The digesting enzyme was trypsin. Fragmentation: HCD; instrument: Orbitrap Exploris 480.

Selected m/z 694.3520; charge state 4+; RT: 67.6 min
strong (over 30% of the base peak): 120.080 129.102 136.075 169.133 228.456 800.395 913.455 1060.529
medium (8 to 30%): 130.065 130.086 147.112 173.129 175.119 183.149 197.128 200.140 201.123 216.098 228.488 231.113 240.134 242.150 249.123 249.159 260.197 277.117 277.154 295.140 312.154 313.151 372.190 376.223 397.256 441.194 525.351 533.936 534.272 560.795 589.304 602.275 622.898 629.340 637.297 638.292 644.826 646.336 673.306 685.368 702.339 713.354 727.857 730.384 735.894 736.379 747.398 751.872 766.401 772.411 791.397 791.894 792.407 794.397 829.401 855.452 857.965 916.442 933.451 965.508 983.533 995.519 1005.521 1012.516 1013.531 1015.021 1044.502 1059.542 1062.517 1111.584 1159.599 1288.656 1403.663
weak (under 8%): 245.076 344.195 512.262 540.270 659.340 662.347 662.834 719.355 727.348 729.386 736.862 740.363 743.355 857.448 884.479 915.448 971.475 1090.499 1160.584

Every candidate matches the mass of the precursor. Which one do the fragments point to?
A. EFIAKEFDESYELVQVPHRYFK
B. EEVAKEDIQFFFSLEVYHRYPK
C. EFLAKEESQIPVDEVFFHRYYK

C (EFLAKEESQIPVDEVFFHRYYK).

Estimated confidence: very high
Fragment ions: [(120.080, "F immonium"), (129.102, "y1-H2O"), (130.086, "y1-NH3"), (136.075, "Y immonium"), (147.112, "y1"), (249.123, "a2"), (277.117, "b2"), (312.154, "internal-PVD"), (372.190, "b3-H2O"), (441.194, "internal-PVDE"), (533.936, "y12^3+"), (534.272, "y12^3+ isotope"), (629.340, "y4"), (644.826, "y9^2+"), (702.339, "y10^2+"), (743.355, "y11-NH3^2+"), (751.872, "y11^2+"), (766.401, "y5"), (791.397, "y12-H2O^2+"), (791.894, "y12-NH3^2+"), (800.395, "y12^2+"), (829.401, "b7-H2O"), (913.455, "y6"), (916.442, "b8-H2O"), (1044.502, "b9-H2O"), (1060.529, "y7"), (1062.517, "b9"), (1159.599, "y8"), (1288.656, "y9"), (1403.663, "y10")]